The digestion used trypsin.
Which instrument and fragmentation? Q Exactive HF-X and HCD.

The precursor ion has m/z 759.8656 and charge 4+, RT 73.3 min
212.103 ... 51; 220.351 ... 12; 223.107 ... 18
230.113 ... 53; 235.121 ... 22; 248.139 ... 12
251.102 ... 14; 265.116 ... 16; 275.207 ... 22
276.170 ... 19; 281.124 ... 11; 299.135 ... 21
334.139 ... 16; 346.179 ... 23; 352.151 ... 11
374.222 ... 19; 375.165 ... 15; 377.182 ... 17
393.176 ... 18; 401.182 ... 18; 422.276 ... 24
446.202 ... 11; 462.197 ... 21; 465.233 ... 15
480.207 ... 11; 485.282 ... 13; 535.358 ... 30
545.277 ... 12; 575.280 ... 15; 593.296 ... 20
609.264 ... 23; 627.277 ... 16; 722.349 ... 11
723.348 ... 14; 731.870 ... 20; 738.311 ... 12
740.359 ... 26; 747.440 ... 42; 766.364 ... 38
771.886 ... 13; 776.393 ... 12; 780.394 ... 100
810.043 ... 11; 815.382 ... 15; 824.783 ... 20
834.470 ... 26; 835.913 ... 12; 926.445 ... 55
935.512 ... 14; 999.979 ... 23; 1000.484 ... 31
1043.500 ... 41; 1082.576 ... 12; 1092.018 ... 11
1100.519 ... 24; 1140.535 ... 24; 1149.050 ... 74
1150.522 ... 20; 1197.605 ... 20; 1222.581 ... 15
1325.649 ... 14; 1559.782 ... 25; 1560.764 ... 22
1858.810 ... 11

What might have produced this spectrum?
ISYTQFPNSFYEPHQDFTSPDIFKK (prob. 0.99)

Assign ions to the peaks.
212.103 int. PN | 223.107 int. SY-CO | 230.113 int. TQ | 251.102 int. SY | 265.116 int. YT | 275.207 y2 | 276.170 int. FK | 281.124 int. PNS-H2O | 299.135 int. PNS | 334.139 int. SYT-H2O | 346.179 b3-H2O | 352.151 int. SYT | 374.222 y6^2 | 375.165 int. YTQ-H2O | 377.182 int. TQF | 393.176 int. YTQ | 422.276 y3 | 446.202 int. FPNS | 465.233 b4 | 480.207 int. SYTQ | 535.358 y4 | 575.280 b5-H2O | 593.296 b5 | 609.264 int. PNSFY | 722.349 b6-H2O | 731.870 y12^2 | 738.311 int. PNSFYE | 740.359 b6 | 747.440 y6 | 766.364 y19^3 | 771.886 y13-NH3^2 | 780.394 y13^2 | 815.382 y20^3 | 834.470 y7 | 835.913 y14-H2O^2 | 926.445 y15^2 | 935.512 y8 | 999.979 y16^2 | 1000.484 y16^2 13C | 1043.500 y17^2 | 1082.576 y9 | 1092.018 y18-NH3^2 | 1100.519 y18^2 | 1140.535 y19-NH3^2 | 1149.050 y19^2 | 1197.605 y10 | 1222.581 y20^2 | 1559.782 y13

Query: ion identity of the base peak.
Peak m/z 780.394 -> y13^2: the last 13 residues (PHQDFTSPDIFKK), charge 2+.